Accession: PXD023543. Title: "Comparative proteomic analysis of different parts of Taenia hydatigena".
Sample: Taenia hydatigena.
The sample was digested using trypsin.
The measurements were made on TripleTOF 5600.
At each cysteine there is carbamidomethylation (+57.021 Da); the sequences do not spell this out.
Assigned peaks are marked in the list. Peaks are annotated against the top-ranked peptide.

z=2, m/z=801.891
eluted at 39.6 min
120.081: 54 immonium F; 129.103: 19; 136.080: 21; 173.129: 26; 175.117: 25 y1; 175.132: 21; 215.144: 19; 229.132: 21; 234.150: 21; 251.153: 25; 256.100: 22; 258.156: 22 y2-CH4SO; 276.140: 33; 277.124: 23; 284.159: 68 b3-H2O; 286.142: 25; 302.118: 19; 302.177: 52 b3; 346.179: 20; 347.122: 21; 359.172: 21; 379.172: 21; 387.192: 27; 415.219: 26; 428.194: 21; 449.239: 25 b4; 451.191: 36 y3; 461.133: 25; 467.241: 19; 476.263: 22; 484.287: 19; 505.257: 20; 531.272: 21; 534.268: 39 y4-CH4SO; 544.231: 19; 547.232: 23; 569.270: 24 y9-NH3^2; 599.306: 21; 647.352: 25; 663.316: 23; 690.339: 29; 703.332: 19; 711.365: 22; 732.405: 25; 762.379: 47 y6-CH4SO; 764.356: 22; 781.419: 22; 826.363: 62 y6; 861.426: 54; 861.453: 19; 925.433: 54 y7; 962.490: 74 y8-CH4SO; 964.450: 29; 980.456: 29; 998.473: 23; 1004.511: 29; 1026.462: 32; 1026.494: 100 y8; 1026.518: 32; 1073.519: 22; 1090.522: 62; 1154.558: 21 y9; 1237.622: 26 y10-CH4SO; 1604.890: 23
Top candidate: TSLFQTVDLFEM[Oxidation]R
Match confidence: confident, 99%
Next best: none found
PTMs: oxidation on M12 | Formula: C71H111N17O23S | Monoisotopic mass: 1601.7759 Da | Bonds covered: 7 of 12 | Measured neutral mass: 1601.767 Da